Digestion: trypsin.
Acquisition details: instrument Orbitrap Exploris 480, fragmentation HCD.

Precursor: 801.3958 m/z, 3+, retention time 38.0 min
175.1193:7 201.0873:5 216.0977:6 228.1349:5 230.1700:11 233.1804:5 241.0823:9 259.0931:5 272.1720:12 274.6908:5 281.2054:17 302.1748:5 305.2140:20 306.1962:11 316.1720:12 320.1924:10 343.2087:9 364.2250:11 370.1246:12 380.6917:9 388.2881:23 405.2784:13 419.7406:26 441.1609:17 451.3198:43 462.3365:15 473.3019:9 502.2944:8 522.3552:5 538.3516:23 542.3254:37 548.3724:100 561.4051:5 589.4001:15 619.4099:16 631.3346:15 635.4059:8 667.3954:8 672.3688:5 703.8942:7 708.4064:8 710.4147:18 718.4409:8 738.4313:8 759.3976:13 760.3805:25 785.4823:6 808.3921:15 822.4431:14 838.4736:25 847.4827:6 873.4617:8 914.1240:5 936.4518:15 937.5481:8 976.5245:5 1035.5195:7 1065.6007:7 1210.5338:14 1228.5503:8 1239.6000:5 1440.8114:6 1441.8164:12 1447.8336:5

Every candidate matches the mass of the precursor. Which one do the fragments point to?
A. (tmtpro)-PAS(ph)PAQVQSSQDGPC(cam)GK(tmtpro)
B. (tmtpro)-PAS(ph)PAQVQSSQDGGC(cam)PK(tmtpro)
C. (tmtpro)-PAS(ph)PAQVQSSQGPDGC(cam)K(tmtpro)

It is B, (tmtpro)-PAS(ph)PAQVQSSQDGGC(cam)PK(tmtpro). Matches (b and y ions) = 7 for A, 10 for B and 6 for C.

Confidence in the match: firm
Interpreted peaks: 274.6908 = y_2++, 305.2140 = whole tag, 451.3198 = y_1+, 473.3019 = b_2+, 542.3254 = b_3-H3PO4+, 548.3724 = y_2+, 708.4064 = y_3+, 710.4147 = b_5-H3PO4+, 808.3921 = b_5+, 822.4431 = y_5+, 838.4736 = b_6-H3PO4+, 936.4518 = b_6+, 937.5481 = b_7-H3PO4+, 1035.5195 = b_7+, 1065.6007 = b_8-H3PO4+, 1239.6000 = y_9+